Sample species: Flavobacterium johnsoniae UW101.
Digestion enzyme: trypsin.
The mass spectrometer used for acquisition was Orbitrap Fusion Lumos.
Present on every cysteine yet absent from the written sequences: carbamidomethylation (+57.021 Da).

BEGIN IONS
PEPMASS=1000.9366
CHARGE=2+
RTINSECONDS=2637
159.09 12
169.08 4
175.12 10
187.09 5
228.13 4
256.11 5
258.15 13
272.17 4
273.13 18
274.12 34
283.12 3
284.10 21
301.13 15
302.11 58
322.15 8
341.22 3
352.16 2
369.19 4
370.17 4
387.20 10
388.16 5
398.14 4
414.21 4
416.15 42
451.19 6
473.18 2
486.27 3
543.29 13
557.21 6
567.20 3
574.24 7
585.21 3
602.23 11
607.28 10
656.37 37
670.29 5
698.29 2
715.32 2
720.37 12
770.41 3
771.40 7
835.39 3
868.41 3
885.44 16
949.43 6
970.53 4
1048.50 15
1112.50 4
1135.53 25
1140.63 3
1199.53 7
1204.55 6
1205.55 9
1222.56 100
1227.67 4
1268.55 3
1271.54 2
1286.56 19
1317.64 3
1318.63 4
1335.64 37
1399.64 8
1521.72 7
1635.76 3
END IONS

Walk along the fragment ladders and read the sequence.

The 2+ precursor at m/z 1000.9366 corresponds to a neutral mass of 1999.859 Da.

y series read C-terminus first; origin at water plus a proton (19.018):
y1 175.12: +156.10 = R
y2 322.15: +147.03 = M(+15.99)
y3 451.19: +129.04 = E
y ion 607.28: +156.09 = possibly R, or G + V
y ion 720.37: +113.09 = L/I
y ion 835.39: +115.02 = D
y ion 949.43: +114.04 = N
y ion 1112.50: +163.07 = Y
y ion 1199.53: +87.03 = S
y ion 1286.56: +87.03 = S
y ion 1399.64: +113.08 = L/I
From: last y ion; to: whole peptide (MH+); difference: 601.23 = unidentified residues

b ladder from the N-terminus, baseline proton = 1.007:
b2 302.11: +301.10 = possibly D + W
b3 416.15: +114.04 = N
b4 602.23: +186.08 = W
b5 715.32: +113.09 = L/I

So far the sequence reads <gap 301.10>NWLSSYNDL<gap 156.09>EM(ox)R, with masses in place of the unread parts. L = Leu or Ile.

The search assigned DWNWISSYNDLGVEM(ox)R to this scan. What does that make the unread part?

DW accounts for the 301.10 gap (calc. 301.106).
GV accounts for the 156.09 gap (calc. 156.090).
The peptide's calculated mass is 1999.873 Da.

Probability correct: 0.99
Interpreted peaks: 159.09: Imm-W, 175.12: y1, 258.15: y2-CH4SO, 273.13: internal-WN-CO, 274.12: a2, 284.10: b2-H2O, 301.13: internal-WN, 302.11: b2, 322.15: y2, 387.20: y3-CH4SO, 388.16: a3, 398.14: b3-H2O, 414.21: internal-NWI, 416.15: b3, 451.19: y3, 486.27: y4-CH4SO, 543.29: y5-CH4SO, 574.24: a4, 585.21: b4-NH3, 602.23: b4, 607.28: y5, 656.37: y6-CH4SO, 698.29: b5-NH3, 715.32: b5, 720.37: y6, 771.40: y7-CH4SO, 835.39: y7, 885.44: y8-CH4SO, 949.43: y8, 1048.50: y9-CH4SO, 1112.50: y9, 1135.53: y10-CH4SO, 1199.53: y10, 1222.56: y11-CH4SO, 1268.55: y11-H2O, 1286.56: y11, 1335.64: y12-CH4SO, 1399.64: y12, 1521.72: y13-CH4SO, 1635.76: y14-CH4SO